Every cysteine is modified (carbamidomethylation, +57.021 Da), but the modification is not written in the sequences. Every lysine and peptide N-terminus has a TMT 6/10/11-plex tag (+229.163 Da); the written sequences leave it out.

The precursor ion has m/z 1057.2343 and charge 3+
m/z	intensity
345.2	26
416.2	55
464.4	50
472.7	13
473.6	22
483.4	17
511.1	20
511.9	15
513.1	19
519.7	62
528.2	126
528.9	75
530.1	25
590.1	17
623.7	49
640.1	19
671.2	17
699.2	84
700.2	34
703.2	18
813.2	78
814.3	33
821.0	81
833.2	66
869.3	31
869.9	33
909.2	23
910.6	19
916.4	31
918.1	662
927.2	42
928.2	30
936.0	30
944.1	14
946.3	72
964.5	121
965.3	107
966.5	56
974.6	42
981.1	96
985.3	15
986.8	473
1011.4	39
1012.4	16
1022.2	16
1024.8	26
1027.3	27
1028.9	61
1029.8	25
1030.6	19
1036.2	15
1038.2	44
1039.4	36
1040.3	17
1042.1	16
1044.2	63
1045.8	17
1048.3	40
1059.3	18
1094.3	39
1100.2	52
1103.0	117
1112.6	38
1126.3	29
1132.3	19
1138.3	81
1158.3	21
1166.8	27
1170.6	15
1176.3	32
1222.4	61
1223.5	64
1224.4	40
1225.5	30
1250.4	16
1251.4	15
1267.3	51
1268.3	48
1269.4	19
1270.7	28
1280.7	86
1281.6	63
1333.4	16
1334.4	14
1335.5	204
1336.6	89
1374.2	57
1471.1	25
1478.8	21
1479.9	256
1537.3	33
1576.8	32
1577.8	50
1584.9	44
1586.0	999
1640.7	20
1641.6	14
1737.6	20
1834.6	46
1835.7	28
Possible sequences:
  DSSALQDLYIPPPPAEPYIPRDEK [near certain]
Mods: only the fixed ones
Elemental formula: C139[13C]8H227N31[15N]2O44
Intensity explained: 30%
Bond coverage: 8 of 23
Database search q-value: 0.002
From protein: Connector enhancer of kinase suppressor of ras 2 (Cnksr2, Q80YA9)
Location: 344-367
Organism: Mus musculus
Order not fixed by the main ion series: S2-D7, L8-Y9, P13-E16, P17-Y18, I19-K24
Peaks accounted for:
b1	345.2
y8^2	623.7
b6-H2O	813.2
y12^2	821.0
y13^2	869.3
y14^2	918.1
b7	946.3
y15^2	974.6
y6	986.8
y17^2	1112.6
b9	1222.4
b10	1335.5
b10+i	1336.6

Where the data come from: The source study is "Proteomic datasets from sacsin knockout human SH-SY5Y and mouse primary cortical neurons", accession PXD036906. In terms of species, the sample is from Mus musculus. The protease here was trypsin. Ions fragmented via CID. Fragment m/z values are accurate only to about 0.5.